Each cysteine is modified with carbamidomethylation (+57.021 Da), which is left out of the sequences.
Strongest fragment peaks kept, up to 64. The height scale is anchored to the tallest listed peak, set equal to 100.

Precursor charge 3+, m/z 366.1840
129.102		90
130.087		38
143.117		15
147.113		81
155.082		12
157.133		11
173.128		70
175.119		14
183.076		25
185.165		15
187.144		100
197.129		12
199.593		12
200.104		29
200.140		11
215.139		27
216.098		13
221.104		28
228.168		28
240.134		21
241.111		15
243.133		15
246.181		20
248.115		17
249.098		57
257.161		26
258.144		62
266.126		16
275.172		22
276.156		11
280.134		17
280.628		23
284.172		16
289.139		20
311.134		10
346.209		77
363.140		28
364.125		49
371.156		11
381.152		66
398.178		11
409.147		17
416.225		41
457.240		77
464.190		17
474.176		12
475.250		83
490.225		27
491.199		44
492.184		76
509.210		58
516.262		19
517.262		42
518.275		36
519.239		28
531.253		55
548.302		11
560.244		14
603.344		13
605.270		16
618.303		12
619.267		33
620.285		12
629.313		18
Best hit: QHDQLEAQK (near certain, 99%)
Modified residues: none; Calculated monoisotopic mass: 1095.5309 Da; Precursor error: -0.7 ppm; Backbone bonds with an ion: 7 of 8
Interpreted peaks:
129.102		90 = y1-H2O
130.087		38 = y1-NH3
143.117		15 = ?
147.113		81 = y1
155.082		12 = ?
157.133		11 = ?
173.128		70 = ?
175.119		14 = ?
183.076		25 = ?
185.165		15 = ?
187.144		100 = ?
197.129		12 = ?
199.593		12 = ?
200.104		29 = int. AQ
200.140		11 = ?
215.139		27 = int. LE-CO
216.098		13 = ?
221.104		28 = ?
228.168		28 = ?
240.134		21 = ?
241.111		15 = ?
243.133		15 = int. LE
246.181		20 = ?
248.115		17 = b2-H2O
249.098		57 = b2-NH3
257.161		26 = y2-H2O
258.144		62 = y2-NH3
266.126		16 = b2
275.172		22 = y2
276.156		11 = ?
280.134		17 = ?
280.628		23 = ?
284.172		16 = ?
289.139		20 = ?
311.134		10 = ?
346.209		77 = y3
363.140		28 = b3-H2O
364.125		49 = b3-NH3
371.156		11 = ?
381.152		66 = b3
398.178		11 = ?
409.147		17 = ?
416.225		41 = ?
457.240		77 = y4-H2O
464.190		17 = ?
474.176		12 = ?
475.250		83 = y4
490.225		27 = ?
491.199		44 = b4-H2O
492.184		76 = b4-NH3
509.210		58 = b4
516.262		19 = ?
517.262		42 = ?
518.275		36 = ?
519.239		28 = ?
531.253		55 = ?
548.302		11 = ?
560.244		14 = ?
603.344		13 = ?
605.270		16 = b5-NH3
618.303		12 = ?
619.267		33 = ?
620.285		12 = ?
629.313		18 = ?

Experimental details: Biological source: Equus caballus. Sample details: material: seminal plasma. Protein cleavage by trypsin. Note that the data were acquired on Q Exactive HF with HCD fragmentation.